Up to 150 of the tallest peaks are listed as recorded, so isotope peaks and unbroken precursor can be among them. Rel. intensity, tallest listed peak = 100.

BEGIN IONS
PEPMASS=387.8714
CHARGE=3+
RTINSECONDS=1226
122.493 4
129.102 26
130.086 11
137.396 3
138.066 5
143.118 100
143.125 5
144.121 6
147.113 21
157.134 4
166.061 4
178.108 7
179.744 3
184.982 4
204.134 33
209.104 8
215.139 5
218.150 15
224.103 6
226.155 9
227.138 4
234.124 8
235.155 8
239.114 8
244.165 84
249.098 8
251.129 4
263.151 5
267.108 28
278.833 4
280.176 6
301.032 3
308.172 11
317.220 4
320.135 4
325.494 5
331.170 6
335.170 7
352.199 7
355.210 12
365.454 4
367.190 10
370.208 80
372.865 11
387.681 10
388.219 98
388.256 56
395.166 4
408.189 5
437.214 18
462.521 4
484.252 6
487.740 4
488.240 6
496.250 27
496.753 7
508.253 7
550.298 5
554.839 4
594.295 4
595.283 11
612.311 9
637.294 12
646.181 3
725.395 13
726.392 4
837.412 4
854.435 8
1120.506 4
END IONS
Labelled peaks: y1 +K 147.113; y2 +A 218.150; y3 +H 355.210; y3(2+) 178.108; y4 +E 484.252; y5 +Q 612.311; y6 +L 725.395; y7 +E 854.435; y8(2+) +H 496.250; b2 +[Carbamidomethyl]-IH 308.172; b3 +E 437.214; b4 +L 550.298; b8(2+) 508.253; y1-H2O 129.102; y1-NH3 130.086; y5-H2O 594.295; y5-NH3 595.283; y7-NH3 837.412; y8-NH3(2+) 487.740; b5-NH3(2+) 331.170; a1 143.118; a2 280.176; int HA 209.104; int HE-CO 239.114; int HE-H2O 249.098; int HE 267.108; int QEH 395.166; a1 13C 144.121; y8(2+) 13C 496.753; y6 13C 726.392
Plausible peptides:
- [Carbamidomethyl]-IHELQEHAK (confidence 0.90)
PTMs: carbamidomethylation on the N-terminus
Precursor error: -1.2 ppm
Cleavages seen: 8 of 8
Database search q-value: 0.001
Species: Trichoplusia ni
Precursor neutral mass: 1160.592 Da

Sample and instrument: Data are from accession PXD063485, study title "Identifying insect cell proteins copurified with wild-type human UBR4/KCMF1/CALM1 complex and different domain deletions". The sample analysed here came from Trichoplusia ni. Sample conditions: strain: High Five cells; material: purified recombinant human UBR4/KCMF1/CALM1 complex with copurified insect proteins; extract: HisTrap affinity and size-exclusion purification. Proteins were subjected to digestion with trypsin. Spectra from Orbitrap Exploris 480, fragmentation method HCD.